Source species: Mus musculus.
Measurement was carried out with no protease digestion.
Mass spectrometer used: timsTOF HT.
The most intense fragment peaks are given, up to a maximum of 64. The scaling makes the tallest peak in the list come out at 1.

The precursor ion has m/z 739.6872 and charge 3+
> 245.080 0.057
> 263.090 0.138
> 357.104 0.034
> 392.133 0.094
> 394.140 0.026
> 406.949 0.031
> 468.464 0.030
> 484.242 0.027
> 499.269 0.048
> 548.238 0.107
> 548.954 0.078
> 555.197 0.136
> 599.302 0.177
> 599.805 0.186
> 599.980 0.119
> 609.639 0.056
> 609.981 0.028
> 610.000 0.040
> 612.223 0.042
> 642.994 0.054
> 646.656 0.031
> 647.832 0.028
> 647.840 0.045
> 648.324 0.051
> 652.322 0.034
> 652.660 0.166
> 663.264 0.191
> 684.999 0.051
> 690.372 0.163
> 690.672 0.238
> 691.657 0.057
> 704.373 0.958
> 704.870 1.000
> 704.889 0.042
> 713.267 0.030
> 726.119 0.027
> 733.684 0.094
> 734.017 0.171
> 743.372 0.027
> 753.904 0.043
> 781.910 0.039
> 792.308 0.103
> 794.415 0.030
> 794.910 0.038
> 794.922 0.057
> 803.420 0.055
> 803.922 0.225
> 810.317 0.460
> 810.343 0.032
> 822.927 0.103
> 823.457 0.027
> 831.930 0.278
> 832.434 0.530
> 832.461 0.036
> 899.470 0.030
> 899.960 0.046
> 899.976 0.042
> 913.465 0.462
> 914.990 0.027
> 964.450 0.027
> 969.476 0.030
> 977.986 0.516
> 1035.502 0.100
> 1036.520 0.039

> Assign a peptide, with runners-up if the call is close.
HTLFHNPHVNPLPTGYEDE
ID confidence: 99%

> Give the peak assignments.
245.080 = y2-18; 263.090 = y2; 392.133 = y3; 499.269 = b4; 548.238 = PTGYE internal; 555.197 = y4; 599.302 = b10^2; 599.805 = b10^2+i; 612.223 = y5; 647.832 = b11^2; 663.264 = PTGYED internal; 704.373 = b12^2; 704.870 = b12^2+i; 713.267 = y6; 733.684 = parent-18^3; 734.017 = parent-17^3; 792.308 = y7-18; 794.415 = b14-18^2; 794.910 = b14-17^2; 794.922 = b14-18^2+i; 803.420 = b14^2; 810.317 = y7; 822.927 = b15-18^2; 831.930 = b15^2; 832.434 = b15^2+i; 913.465 = b16^2; 969.476 = b17-17^2; 977.986 = b17^2; 1035.502 = b18^2

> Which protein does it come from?
Cytochrome c oxidase subunit 6A1, mitochondrial (Cox6a1, P43024), residues 93 to 111.

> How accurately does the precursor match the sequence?
m/z (calc) = 739.6835; error = +5.0 ppm.